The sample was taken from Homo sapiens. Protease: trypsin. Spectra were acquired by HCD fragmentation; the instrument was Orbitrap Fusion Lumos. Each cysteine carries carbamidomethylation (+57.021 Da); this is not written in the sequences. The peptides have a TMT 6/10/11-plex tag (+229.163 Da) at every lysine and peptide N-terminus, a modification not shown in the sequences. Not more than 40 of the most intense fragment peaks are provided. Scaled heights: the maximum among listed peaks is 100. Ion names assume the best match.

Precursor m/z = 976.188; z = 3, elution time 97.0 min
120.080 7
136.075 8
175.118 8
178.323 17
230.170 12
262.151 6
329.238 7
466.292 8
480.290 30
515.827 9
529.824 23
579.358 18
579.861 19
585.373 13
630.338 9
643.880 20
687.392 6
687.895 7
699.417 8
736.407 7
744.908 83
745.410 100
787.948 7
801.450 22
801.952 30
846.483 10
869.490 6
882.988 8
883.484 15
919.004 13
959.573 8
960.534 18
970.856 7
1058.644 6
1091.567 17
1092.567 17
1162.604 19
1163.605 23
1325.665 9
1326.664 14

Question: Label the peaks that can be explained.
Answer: 175.118 -> y1 +R, 262.151 -> y2 +S, 585.373 -> y5 +PII, 699.417 -> y6 +N, 846.483 -> y7 +F, 960.534 -> y8 +N, 1091.567 -> y9 +M, 1162.604 -> y10 +A, 1325.665 -> y11 +Y, 959.573 -> b4, 480.290 -> b4++, 1058.644 -> b5 +V, 529.824 -> b5++, 579.358 -> b6++ +V, 643.880 -> b7++ +E, 687.392 -> b8++ +S, 744.908 -> b9++ +D, 801.450 -> b10++ +L, 882.988 -> b11++ +Y, 120.080 -> Imm-F, 136.075 -> Imm-Y, 230.170 -> intact tag, 579.861 -> b6++ isotope, 687.895 -> b8++ isotope, 745.410 -> b9++ isotope, 801.952 -> b10++ isotope, 883.484 -> b11++ isotope, 1092.567 -> y9 isotope, 1163.605 -> y10 isotope, 1326.664 -> y11 isotope

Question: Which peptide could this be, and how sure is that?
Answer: KGWEVVESDLYAMNFNPIISR
Reliability: confident

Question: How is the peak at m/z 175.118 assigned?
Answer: For m/z 175.118, the assignment is y1: the last residue (R), charge 1+.